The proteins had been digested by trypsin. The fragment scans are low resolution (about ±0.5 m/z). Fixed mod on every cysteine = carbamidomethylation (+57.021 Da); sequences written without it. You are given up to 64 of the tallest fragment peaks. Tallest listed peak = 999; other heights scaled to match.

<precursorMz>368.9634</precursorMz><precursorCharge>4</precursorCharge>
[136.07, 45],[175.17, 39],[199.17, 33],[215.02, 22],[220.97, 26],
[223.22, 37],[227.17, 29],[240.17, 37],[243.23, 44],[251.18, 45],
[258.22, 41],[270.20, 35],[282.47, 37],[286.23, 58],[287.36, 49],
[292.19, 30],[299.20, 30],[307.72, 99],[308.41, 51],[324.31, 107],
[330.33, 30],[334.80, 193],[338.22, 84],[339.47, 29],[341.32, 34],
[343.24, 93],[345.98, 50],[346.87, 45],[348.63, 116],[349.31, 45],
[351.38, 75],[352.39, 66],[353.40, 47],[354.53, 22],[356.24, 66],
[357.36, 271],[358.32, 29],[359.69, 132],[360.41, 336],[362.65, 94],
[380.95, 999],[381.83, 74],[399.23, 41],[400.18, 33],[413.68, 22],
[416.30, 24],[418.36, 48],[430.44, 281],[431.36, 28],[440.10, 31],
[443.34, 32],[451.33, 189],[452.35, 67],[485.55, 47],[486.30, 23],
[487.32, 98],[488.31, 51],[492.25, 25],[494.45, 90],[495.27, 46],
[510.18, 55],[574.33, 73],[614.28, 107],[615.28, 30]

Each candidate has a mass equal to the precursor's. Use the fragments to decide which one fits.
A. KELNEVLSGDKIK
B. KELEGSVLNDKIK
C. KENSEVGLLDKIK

KELNEVLSGDKIK, listed as A. Matched fragment ions of the b and y series: 14 for A, 4 for B and 4 for C.

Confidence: 99%
Labelled peaks: 258.22 is b2; 307.72 is b5++; 324.31 is y6++; 343.24 is a3; 348.63 is b6-NH3++ or b6-H2O++; 357.36 is b6++; 380.95 is y7++; 430.44 is y8++; 614.28 is b5; 615.28 is b5 isotope